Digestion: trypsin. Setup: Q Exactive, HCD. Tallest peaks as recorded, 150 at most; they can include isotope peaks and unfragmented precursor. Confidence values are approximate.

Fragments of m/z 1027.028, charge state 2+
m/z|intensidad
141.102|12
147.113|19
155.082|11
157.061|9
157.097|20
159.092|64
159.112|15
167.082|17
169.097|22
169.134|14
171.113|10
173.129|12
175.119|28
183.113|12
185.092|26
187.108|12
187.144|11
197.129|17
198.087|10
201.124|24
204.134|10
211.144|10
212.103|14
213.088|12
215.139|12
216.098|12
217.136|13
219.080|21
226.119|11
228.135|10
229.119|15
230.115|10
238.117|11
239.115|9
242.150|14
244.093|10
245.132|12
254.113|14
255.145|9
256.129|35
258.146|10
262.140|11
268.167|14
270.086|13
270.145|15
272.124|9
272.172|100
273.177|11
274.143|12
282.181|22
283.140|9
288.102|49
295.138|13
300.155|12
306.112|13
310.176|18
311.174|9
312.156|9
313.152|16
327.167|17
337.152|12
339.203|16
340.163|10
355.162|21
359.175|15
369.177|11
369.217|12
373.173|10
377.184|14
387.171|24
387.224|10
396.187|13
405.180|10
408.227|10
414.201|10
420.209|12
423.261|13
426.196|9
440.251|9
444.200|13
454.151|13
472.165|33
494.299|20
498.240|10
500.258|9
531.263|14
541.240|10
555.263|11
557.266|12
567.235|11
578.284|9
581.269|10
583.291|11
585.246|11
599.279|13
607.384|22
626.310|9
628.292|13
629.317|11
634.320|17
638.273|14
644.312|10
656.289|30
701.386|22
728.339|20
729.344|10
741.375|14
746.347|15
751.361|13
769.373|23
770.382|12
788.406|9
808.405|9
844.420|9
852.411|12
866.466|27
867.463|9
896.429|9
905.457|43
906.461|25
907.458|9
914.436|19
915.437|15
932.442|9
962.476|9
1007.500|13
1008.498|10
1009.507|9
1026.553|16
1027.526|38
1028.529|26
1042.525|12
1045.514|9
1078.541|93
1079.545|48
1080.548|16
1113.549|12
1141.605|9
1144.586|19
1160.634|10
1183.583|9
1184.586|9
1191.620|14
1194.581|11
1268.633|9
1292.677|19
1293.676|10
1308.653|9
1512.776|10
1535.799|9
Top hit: MSSVLGSVTIPDGSDLALYK - 0.99
Formula: C90H149N21O31S
Monoisotopic mass: 2052.0449 Da
Explained intensity: 25%
Backbone bonds with an ion: 13 of 19
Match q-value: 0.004
Observed mass: 2052.041 Da
Order not shown by the fragments: M1-S2, G6-V8, P11-D12, G13-D15
Assignments: y1+ = 147.113, y2+ = 310.176, y3+ = 423.261, y4+ = 494.299, y5+ = 607.384, y8+ = 866.466, y10+ = 1078.541, y11+ = 1191.620, y12+ = 1292.677, y15+ = 1535.799, b2+ = 219.080, b3+ = 306.112, b4+ = 405.180, y10-NH3++ = 531.263, b3-H2O+ = 288.102, b4-H2O+ = 387.171, b5-H2O+ = 500.258, b7-H2O+ = 644.312, b9-H2O+ = 844.420, a4+ = 377.184, int LGS = 258.146, int DLA = 300.155, int GSDL = 373.173, int SSVL = 387.224, int PDGSD = 472.165, y8+ iso1 = 867.463, y10+ iso1 = 1079.545, y10+ iso2 = 1080.548, y12+ iso1 = 1293.676